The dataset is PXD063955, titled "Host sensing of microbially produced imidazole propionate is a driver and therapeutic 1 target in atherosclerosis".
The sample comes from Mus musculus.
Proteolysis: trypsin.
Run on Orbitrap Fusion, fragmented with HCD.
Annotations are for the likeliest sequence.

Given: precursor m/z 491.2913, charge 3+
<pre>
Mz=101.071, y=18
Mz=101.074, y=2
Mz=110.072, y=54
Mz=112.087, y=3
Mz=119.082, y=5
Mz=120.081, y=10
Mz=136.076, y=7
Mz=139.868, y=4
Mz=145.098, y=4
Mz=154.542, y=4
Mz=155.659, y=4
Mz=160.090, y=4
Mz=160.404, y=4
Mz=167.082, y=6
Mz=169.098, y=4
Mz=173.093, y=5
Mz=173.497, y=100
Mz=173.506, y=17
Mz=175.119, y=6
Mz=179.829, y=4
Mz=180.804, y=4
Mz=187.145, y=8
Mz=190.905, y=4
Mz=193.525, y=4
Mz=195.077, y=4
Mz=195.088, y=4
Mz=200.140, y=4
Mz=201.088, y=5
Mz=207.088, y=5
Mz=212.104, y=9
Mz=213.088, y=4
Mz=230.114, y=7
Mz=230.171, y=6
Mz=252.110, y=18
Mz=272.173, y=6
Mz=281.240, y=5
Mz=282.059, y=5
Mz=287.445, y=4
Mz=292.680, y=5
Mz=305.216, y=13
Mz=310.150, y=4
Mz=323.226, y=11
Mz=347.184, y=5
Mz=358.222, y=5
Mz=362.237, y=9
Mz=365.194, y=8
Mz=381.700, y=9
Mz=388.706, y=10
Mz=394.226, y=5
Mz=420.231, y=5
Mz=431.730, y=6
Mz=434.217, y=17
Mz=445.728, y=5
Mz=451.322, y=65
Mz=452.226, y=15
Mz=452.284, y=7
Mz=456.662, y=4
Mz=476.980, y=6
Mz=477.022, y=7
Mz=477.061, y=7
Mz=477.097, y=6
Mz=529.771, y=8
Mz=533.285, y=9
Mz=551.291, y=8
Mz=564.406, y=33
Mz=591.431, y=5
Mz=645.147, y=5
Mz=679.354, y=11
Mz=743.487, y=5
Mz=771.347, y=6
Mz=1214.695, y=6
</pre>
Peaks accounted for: 451.322 y1 | 564.406 y2 | 252.110 b2 | 365.194 b3 | 452.226 b4 | 551.291 b5 | 679.354 b6 | 452.284 y5-H2O++ | 347.184 b3-H2O | 434.217 b4-H2O | 533.285 b5-H2O | 381.700 b7-H2O++ | 445.728 b8-H2O++ | 101.071 imm. Q | 110.072 imm. H | 305.216 tag ion
Best match: HNLSVQTQIK[TMTpro]
ID confidence: almost certain
Could also be: none close
Chemical formula: C58[13C]7H111N17[15N]2O19 | Intensity explained: 42% | Bonds covered: 7 of 9 | Species: Mus musculus | Neutral mass: 1470.852 Da | Order taken from the database: H1-N2, T7-Q8